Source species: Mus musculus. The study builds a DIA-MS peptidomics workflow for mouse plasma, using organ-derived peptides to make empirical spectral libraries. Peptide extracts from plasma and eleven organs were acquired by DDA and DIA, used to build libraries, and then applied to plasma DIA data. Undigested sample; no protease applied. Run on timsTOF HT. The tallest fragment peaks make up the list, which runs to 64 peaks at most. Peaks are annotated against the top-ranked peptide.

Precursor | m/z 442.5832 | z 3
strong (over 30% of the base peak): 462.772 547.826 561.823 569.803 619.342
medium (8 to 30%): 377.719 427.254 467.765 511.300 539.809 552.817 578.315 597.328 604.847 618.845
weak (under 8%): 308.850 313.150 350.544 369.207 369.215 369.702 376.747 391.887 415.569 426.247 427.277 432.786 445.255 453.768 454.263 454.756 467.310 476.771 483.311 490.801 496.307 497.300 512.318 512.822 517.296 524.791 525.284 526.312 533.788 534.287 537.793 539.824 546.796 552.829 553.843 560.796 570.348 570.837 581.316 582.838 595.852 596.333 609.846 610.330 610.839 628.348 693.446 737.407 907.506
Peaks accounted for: 313.150 -> PTN internal | 376.747 -> b7++ | 453.768 -> b9-H2O++ | 454.263 -> b9-NH3++ | 462.772 -> b9++ | 483.311 -> b5 | 511.300 -> b10++ | 552.817 -> b11-H2O++ | 561.823 -> b11++ | 569.803 -> y11-NH3++ | 578.315 -> y11++ | 609.846 -> b12-H2O++ | 610.330 -> b12-NH3++ | 618.845 -> b12++ | 619.342 -> y12-NH3++ | 907.506 -> b9-NH3
Putative peptide: AVGVRLRGDPTNA
Confidence: 99%
Mods: none | Monoisotopic mass: 1324.7211 Da | Precursor error: +5.0 ppm | Intensity explained: 55% | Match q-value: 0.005 | From protein: Hexokinase-1 (Hk1, P17710) | Position in protein: 962-974 | Species: Mus musculus | Residues whose order the peaks leave open: A1-V2, G3-R5, L6-R7, G8-D9